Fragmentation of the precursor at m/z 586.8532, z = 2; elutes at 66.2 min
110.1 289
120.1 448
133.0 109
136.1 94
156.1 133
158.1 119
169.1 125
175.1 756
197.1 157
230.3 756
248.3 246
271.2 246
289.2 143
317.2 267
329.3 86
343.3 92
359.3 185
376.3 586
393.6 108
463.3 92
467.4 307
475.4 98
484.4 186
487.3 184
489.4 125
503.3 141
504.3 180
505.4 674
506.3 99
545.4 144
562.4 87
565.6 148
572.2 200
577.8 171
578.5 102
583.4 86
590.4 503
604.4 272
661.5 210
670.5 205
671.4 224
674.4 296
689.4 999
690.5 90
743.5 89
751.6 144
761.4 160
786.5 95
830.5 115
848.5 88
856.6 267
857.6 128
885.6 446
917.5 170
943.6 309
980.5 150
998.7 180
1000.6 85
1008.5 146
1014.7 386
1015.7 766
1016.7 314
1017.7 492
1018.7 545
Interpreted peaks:
- 175.1: y1
- 484.4: y4
- 583.4: y5
- 670.5: y6
- 856.6: y7
- 317.2: b1
- 503.3: b2
- 590.4: b3
- 689.4: b4
- 786.5: b5
- 885.6: b6
- 998.7: b7
- 158.1: y1-NH3
- 271.2: y2-NH3
- 467.4: y4-NH3
- 671.4: b4-H2O
- 980.5: b7-H2O
- 289.2: a1
- 475.4: a2
- 562.4: a3
- 661.5: a4
- 577.8: prec-H2O(2+)
- 690.5: b4+i
- 857.6: y7+i
Assignment: [TMT6plex]-SWSVPVIR
Assignment confidence: 0.99
Formula: C52[13C]4H90N13[15N]O13
Calculated monoisotopic mass: 1171.6916 Da
Precursor mass error: +0.2 ppm
Intensity explained: 39%
Bonds covered: 7 of 7
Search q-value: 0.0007

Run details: The biological material was derived from Homo sapiens. Proteins were digested with trypsin. Precursors were fragmented using HCD; instrument: Orbitrap Fusion. Fragments were measured at unit resolution, so match them within 0.5 m/z.